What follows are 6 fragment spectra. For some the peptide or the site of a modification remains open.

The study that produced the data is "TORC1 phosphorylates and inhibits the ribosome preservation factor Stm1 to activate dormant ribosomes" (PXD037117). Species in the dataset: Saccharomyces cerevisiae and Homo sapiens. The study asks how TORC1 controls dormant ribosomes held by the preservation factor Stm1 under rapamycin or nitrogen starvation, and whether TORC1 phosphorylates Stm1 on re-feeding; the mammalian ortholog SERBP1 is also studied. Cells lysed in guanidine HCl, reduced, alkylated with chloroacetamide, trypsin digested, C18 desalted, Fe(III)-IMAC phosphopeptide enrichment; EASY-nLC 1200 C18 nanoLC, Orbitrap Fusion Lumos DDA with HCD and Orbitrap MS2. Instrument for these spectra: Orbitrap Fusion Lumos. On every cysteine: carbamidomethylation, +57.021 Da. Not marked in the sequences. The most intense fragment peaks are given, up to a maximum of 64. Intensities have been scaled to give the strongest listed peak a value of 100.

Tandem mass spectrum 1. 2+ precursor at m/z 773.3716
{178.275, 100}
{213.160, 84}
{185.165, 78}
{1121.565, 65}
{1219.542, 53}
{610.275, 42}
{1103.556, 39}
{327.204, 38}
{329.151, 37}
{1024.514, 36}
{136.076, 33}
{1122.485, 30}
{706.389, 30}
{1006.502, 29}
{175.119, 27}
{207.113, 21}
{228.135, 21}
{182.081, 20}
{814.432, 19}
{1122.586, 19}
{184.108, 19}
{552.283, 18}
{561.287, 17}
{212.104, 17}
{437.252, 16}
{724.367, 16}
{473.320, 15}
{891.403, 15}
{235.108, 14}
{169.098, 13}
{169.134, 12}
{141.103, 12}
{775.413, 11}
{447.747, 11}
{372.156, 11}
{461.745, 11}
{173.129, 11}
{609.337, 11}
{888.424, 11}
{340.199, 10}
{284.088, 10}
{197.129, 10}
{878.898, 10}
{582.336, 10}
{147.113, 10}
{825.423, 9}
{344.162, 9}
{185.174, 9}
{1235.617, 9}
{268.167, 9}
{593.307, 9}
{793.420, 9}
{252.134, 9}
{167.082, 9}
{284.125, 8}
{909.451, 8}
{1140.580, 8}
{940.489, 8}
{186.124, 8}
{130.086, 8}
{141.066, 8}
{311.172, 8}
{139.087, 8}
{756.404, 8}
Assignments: none made
Sequences that fit: no peptide assigned

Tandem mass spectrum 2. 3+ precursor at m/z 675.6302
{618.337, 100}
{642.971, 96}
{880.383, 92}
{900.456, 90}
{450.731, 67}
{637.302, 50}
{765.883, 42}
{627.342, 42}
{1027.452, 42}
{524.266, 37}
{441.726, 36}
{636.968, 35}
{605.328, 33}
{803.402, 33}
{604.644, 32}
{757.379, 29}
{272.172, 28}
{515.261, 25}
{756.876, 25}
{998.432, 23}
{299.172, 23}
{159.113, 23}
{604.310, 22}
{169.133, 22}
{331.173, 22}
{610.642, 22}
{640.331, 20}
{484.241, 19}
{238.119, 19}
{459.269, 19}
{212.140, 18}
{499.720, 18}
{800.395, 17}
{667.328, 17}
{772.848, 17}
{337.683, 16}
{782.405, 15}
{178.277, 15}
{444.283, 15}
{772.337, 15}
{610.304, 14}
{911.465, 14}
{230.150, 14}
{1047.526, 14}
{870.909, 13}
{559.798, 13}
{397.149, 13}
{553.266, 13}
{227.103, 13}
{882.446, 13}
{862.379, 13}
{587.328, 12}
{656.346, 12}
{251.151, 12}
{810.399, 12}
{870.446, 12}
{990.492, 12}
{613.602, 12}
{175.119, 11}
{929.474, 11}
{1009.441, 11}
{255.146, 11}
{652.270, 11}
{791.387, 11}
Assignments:
m/z 175.12: y1
m/z 772.34: y6
m/z 998.43: y8
m/z 499.72: y8++
m/z 230.15: b2
m/z 397.15: b3
m/z 652.27: b6
m/z 880.38: b8
m/z 1027.45: b9
m/z 331.17: y3-H3PO4
m/z 459.27: y4-H3PO4
m/z 587.33: y5-H3PO4
m/z 337.68: y6-H3PO4++
m/z 803.40: y7-H3PO4
m/z 900.46: y8-H3PO4
m/z 450.73: y8-H3PO4++
m/z 1047.53: y9-H3PO4
m/z 524.27: y9-H3PO4++
m/z 765.88: y14-H3PO4++
m/z 212.14: b2-H2O
m/z 299.17: b3-H3PO4
m/z 782.41: b8-H3PO4
m/z 862.38: b8-H2O
m/z 929.47: b9-H3PO4
m/z 1009.44: b9-H2O
m/z 642.97: precursor-H3PO4+++
m/z 227.10: int. PE
m/z 484.24: int. PASLD
Sequences that fit:
1) KTS(ph)PASLDFPESQKS(ph)SR (prob. 0.50)
2) KTS(ph)PASLDFPESQKSS(ph)R (prob. 0.45)

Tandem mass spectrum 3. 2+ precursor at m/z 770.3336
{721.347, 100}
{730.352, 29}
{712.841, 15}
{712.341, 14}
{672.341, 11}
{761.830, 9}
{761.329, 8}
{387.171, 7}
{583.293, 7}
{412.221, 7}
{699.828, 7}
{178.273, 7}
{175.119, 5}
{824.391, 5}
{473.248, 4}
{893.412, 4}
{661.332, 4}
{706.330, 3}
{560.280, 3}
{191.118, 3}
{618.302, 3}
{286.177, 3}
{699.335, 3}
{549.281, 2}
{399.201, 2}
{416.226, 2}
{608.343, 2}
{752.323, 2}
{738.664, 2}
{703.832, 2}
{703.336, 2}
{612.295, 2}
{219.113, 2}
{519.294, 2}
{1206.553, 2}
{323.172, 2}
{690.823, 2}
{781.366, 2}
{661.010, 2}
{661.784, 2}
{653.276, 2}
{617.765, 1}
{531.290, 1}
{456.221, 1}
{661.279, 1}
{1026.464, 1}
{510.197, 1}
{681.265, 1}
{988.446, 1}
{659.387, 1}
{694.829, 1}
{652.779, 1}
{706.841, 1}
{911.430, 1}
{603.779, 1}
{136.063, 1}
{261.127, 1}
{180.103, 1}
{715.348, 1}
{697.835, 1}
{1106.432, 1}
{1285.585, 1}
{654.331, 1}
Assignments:
m/z 175.12: y1
m/z 416.23: y4
m/z 473.25: y5
m/z 560.28: y6
m/z 661.33: y7
m/z 824.39: y8
m/z 617.77: y11++
m/z 661.28: y12++
m/z 219.11: b2
m/z 549.28: b5
m/z 399.20: y4-NH3
m/z 456.22: y5-NH3
m/z 893.41: y9-H3PO4
m/z 612.30: y12-H3PO4++
m/z 618.30: b6-H3PO4
m/z 781.37: b7-H3PO4
m/z 1026.46: b10-H3PO4
m/z 1106.43: b10-H2O
m/z 191.12: a2
m/z 721.35: precursor-H3PO4++
m/z 761.33: precursor-H2O++
m/z 661.78: y12++ iso1
m/z 761.83: precursor-H2O++ iso1
Sequences that fit:
1) AFSSRS(ph)YTSGPGSR (prob. 0.80)
2) AFSS(ph)RSYTSGPGSR (prob. 0.15)

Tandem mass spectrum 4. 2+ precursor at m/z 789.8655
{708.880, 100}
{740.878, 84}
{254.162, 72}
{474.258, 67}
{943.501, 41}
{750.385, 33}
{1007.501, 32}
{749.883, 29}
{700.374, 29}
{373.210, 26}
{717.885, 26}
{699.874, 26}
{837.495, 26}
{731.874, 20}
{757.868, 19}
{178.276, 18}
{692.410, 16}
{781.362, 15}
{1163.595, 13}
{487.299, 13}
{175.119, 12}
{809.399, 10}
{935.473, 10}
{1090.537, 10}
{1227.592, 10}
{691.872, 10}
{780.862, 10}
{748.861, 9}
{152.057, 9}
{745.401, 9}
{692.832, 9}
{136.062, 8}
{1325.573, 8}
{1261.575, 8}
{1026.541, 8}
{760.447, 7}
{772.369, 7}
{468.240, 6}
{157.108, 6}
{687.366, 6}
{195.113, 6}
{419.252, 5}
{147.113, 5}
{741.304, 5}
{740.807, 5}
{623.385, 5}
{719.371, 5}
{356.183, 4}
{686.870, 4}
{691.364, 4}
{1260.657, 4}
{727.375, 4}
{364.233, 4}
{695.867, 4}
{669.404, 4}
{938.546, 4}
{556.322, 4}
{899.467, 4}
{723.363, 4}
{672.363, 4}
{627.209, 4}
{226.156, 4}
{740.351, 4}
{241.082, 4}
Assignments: none made
Sequences that fit: no confident match

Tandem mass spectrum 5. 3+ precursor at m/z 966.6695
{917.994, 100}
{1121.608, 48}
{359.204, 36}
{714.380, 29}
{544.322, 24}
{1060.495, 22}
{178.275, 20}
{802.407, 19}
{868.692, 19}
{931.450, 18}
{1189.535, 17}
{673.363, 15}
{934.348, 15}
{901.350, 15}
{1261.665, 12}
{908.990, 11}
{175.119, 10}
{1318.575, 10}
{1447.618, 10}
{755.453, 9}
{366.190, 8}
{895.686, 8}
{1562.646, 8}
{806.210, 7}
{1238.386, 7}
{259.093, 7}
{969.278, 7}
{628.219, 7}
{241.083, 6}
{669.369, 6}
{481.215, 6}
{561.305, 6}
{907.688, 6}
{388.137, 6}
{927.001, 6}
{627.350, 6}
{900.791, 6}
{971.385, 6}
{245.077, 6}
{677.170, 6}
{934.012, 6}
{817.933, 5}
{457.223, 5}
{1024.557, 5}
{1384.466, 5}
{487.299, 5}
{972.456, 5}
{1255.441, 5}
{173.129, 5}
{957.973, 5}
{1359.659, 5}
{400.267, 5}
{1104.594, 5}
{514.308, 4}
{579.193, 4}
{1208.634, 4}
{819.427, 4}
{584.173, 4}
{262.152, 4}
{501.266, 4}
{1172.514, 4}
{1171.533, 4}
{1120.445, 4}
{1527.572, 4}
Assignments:
m/z 175.12: y1
m/z 262.15: y2
m/z 359.20: y3
m/z 487.30: y4
m/z 544.32: y5
m/z 673.36: y6
m/z 802.41: y7
m/z 931.45: y8
m/z 1060.50: y9
m/z 1189.54: y10
m/z 1318.58: y11
m/z 1447.62: y12
m/z 1562.65: y13
m/z 677.17: b5
m/z 806.21: b6
m/z 969.28: b7
m/z 457.22: y8-H2O++
m/z 1171.53: y10-H2O
m/z 1172.51: y10-NH3
m/z 579.19: b5-H3PO4
m/z 584.17: b9-H3PO4++
m/z 1238.39: b10-H3PO4
m/z 934.01: precursor-H3PO4+++
m/z 388.14: int. EEE
m/z 934.35: precursor-H3PO4+++ iso1
Sequences that fit:
1) GRS(ph)T(ph)DEYS(ph)EADEEEEEEEGKPSR (prob. 0.95)
Modifications: phosphorylation on S3, phosphorylation on T4 and phosphorylation on S8
Elemental formula: C105H163N30O60P3

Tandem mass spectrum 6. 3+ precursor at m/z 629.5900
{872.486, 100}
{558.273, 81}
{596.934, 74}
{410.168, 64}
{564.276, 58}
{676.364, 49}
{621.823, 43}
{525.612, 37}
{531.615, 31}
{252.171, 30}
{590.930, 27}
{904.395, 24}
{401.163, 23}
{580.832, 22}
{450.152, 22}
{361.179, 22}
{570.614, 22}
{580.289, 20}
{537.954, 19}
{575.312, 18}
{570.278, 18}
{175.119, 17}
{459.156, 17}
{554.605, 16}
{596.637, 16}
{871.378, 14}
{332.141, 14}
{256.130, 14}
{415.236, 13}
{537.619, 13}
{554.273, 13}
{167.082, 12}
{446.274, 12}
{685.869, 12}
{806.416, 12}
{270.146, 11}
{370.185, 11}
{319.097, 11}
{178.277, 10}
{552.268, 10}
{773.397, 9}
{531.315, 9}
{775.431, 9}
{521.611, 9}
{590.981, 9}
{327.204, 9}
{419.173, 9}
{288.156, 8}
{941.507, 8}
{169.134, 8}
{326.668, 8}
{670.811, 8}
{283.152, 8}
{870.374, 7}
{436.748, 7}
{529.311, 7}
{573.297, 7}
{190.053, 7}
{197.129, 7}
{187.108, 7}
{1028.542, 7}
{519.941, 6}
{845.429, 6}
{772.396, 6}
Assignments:
m/z 175.12: y1
m/z 446.27: y4
m/z 575.31: y5
m/z 676.36: y6
m/z 775.43: y7
m/z 872.49: y8
m/z 436.75: y8++
m/z 941.51: y9-H3PO4
m/z 1028.54: y10-H3PO4
m/z 332.14: b6-H3PO4++
m/z 459.16: b8-H3PO4++
m/z 596.93: precursor-H3PO4+++
Sequences that fit:
1) GGRS(ph)RS(ph)SS(ph)PVTELASR (prob. 0.70)
2) GGRS(ph)RSS(ph)S(ph)PVTELASR (prob. 0.10)
3) GGRS(ph)RS(ph)S(ph)SPVTELASR (prob. 0.10)
4) GGRSRS(ph)S(ph)S(ph)PVTELASR (prob. 0.10)